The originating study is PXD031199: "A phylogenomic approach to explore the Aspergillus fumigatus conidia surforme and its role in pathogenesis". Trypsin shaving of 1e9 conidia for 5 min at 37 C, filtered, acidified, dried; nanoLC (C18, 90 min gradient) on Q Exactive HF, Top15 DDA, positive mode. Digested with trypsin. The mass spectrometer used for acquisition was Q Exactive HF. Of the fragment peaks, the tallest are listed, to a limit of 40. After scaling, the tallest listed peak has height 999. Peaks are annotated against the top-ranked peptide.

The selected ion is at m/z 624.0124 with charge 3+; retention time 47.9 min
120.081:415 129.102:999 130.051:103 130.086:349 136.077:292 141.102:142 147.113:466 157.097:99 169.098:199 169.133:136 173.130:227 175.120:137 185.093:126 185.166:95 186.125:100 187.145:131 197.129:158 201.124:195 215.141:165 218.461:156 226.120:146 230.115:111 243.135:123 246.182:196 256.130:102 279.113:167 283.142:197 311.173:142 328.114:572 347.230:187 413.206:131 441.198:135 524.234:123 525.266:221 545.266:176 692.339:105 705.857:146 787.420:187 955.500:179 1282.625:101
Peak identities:
147.113 → y1+ +K
246.182 → y2+ +V
347.230 → y3+ +T
787.420 → y7+
186.125 → b2+ +KG
705.857 → b13++
129.102 → y1-H2O+
130.086 → y1-NH3+
169.098 → b2-NH3+
283.142 → b3-NH3+
328.114 → PDD internal
441.198 → PDDI internal
524.234 → PVPDD internal
120.081 → immonium F
Potential peptides:
* KGNANVRFPVPDDITVK - 90%
Modifications: none | Formula: C83H136N24O25 | Precursor mass error: +2.4 ppm | Explained intensity: 52% | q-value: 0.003 | Measured neutral mass: 1869.015 Da | Order not shown by the fragments: K1-G2, N3-V10, P11-D13